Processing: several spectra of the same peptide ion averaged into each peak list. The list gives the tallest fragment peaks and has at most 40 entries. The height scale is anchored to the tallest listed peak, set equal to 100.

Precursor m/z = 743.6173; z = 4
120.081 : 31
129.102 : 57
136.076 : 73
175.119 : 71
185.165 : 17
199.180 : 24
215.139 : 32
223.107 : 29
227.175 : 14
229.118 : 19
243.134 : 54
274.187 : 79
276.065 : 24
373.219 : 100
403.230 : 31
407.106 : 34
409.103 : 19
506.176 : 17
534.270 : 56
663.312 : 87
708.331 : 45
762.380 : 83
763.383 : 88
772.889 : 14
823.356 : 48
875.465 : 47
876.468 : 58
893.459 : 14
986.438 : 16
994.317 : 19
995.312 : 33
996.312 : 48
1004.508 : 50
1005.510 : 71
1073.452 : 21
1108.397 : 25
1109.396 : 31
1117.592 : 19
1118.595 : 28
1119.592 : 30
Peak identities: 175.119 [y1 +R] | 373.219 [y3 +PT] | 708.331 [y6 +GYD] | 823.356 [y7 +D] | 1073.452 [y9 +SY] | 403.230 [b7(2+)] | 772.889 [b13(2+)] | 893.459 [b16(2+) +LAG] | 136.076 [immonium Y]
Candidate: KYSLAELIHTWSDLAGLSYDGYDPTR, probability 0.90
Molecular formula: C135H199N33O43; Monoisotopic mass: 2970.4400 Da; Share of listed intensity explained: 25%; Cleavages seen: 8 of 25; Residues the ladder does not order: K1-L7, I8-D13, L14-G16, S18-Y19, G21-D23, P24-T25

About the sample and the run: The sample was taken from Escherichia coli. Fragmentation method: HCD.